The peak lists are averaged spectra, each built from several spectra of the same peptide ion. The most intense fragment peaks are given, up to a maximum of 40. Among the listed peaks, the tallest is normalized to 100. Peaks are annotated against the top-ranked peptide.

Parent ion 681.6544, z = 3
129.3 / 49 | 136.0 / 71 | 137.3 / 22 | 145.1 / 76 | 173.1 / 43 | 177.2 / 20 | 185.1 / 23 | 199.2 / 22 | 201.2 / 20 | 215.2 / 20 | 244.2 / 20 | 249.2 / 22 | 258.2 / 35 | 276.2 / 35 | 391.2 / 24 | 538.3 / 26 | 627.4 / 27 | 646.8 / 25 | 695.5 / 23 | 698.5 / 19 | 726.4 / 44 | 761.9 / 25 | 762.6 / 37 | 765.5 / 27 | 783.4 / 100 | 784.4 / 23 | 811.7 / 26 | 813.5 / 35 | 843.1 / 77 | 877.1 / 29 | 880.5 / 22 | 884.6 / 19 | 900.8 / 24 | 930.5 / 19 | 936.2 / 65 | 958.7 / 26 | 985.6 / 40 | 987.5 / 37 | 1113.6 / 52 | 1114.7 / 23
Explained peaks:
783.4 → y7
843.1 → y15++
145.1 → a2
936.2 → y17++
1113.6 → b11
726.4 → y6
173.1 → b2
985.6 → b9
987.5 → y9
258.2 → y2-H2O
276.2 → y2
538.3 → y4
391.2 → y3
900.8 → y16++
784.4 → y7 13C
1114.7 → b11 13C
244.2 → b3
930.5 → y8
884.6 → b17++
First choice: TAADIRDLEAGFGGMFDEK
Confidence: 0.99
Other candidates: none
PTMs: none
Chemical formula: C88H135N23O31S
Theoretical neutral mass: 2041.9415 Da
Intensity explained: 57%
Backbone bonds with an ion: 11 of 18

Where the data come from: Sample: Zea mays. Fragmentation by HCD. Low-resolution MS/MS; allow 0.5 m/z on fragment masses.